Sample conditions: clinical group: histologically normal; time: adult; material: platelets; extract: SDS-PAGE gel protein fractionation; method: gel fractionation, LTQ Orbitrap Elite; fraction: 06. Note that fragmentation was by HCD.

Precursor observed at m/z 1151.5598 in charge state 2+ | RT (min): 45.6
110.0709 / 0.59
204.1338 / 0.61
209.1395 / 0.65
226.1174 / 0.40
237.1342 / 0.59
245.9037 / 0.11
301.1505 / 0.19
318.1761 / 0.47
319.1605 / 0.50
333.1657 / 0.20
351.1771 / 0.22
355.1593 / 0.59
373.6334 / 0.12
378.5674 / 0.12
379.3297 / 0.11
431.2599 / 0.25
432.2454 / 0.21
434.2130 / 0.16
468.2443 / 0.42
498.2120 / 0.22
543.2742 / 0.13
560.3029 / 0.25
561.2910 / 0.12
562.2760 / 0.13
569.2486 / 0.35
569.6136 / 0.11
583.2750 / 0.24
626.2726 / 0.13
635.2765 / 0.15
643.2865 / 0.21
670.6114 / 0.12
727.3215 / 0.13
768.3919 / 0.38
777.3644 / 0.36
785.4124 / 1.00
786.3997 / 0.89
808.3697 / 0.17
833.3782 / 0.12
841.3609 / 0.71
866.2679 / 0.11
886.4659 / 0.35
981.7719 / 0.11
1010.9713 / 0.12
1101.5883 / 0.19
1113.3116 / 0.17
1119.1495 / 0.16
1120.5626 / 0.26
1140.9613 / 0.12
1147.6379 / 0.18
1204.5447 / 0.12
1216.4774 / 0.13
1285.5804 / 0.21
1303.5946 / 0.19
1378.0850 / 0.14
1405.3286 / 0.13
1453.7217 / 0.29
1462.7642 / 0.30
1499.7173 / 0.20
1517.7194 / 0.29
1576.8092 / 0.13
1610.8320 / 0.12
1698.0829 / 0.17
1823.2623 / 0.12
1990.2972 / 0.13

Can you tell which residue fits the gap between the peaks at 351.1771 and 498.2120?
Delta = 147.0349; match: methionine (M) with oxidation (residue mass 147.0354).

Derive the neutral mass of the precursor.
It is 2301.105 Da, since (m/z − 1.00728) × 2 gives that value.

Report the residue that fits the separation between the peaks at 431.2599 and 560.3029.
Between the peaks lies a gap of 129.0430, matching glutamate (E), for which the residue mass is 129.0426.

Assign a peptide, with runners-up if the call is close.
  HVNM(+15.99)AGTNPYTTITPQEINGK	0.99

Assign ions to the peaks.
imm. H 110.07
y2 204.13
a2 209.14
int PQ 226.12
b2 237.13
y3-NH3 301.15
y3 318.18
b3-H2O 333.17
b3 351.18
int PQE 355.16
y4 431.26
b4-CH4SO 434.21
int PQEI 468.24
b4 498.21
y5-NH3 543.27
y5 560.30
b6-CH4SO 562.28
b5 569.25
b6 626.27
b12-H2O^2 643.29
b7 727.32
y7-NH3 768.39
b8-CH4SO 777.36
y7 785.41
b8 841.36
y8 886.47

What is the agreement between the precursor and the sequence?
Using the theoretical m/z of 1151.5602, one obtains an error of -0.4 ppm.